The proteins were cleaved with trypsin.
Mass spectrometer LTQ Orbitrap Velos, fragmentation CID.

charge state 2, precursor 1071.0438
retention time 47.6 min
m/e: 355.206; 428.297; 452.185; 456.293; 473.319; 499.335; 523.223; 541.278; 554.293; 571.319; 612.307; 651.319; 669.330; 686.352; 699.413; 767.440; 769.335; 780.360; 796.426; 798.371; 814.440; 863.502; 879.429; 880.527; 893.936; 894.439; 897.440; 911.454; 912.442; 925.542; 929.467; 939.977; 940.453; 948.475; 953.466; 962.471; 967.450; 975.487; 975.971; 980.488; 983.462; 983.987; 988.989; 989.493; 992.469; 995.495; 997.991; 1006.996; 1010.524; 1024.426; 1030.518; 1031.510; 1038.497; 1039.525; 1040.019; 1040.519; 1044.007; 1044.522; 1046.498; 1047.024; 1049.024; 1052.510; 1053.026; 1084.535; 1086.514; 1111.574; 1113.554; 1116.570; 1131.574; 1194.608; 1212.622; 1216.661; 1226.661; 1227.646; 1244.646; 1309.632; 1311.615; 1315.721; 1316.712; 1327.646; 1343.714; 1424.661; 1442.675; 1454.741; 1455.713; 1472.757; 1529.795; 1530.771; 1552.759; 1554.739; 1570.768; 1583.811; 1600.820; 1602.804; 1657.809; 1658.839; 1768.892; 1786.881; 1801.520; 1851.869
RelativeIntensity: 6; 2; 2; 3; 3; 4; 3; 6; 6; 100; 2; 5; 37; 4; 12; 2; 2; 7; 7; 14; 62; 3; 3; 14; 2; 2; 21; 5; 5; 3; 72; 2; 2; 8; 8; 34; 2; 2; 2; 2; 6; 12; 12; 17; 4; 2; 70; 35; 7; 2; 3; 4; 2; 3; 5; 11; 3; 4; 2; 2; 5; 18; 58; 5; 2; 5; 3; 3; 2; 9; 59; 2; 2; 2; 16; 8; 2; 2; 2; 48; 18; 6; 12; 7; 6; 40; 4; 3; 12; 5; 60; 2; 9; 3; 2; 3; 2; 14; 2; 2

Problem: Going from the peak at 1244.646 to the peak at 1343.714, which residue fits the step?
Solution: The gap amounts to 99.068; the matching residue is valine (V) at residue mass 99.068.

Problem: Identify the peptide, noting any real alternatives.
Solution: RVSIDKDN[Deamidated]TTIVEGAGEHAK [confident, 99%]

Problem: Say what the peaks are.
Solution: 571.319 = b5, 929.467 = b8, 997.991 = b19^2, 814.440 = b7, 1570.768 = y15, 1212.622 = y12, 1327.646 = y13, 1472.757 = b13, 669.330 = y7, 962.471 = b18^2, 897.440 = y9, 1343.714 = b12, 989.493 = b19-H2O^2 iso1, 1244.646 = b11, 798.371 = y8, 1786.881 = b17, 988.989 = b19-H2O^2, 699.413 = b6, 1552.759 = y15-H2O, 983.987 = y19-H2O^2, 1442.675 = y14, 1600.820 = b15, 1194.608 = y12-H2O, 1309.632 = y13-H2O, 953.466 = b18-H2O^2, 796.426 = b7-H2O, 780.360 = y8-H2O, 1454.741 = b13-H2O, 1010.524 = y10, 554.293 = b5-NH3, 1424.661 = y14-H2O, 355.206 = y3, 912.442 = b8-NH3, 651.319 = y7-H2O, 1111.574 = y11, 911.454 = b8-H2O, 456.293 = b4, 1030.518 = b9, 1113.554 = b10-H2O, 879.429 = y9-H2O, 894.439 = b17^2 iso1, 428.297 = a4, 612.307 = y6, 893.936 = b17^2, 1315.721 = a12

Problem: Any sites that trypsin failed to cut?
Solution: The number of missed sites is 2: after R1 and K6.

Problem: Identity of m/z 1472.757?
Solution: mz=1472.757; ion=b13; description=the first 13 residues (RVSIDKDNTTIVE), charge 1+

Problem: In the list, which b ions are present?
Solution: b4, b5, b6, b7, b8, b9, b11, b12, b13, b15, b17, b18 and b19.

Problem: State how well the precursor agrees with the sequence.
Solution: Theoretical m/z 1071.0453; mass error -1.4 ppm.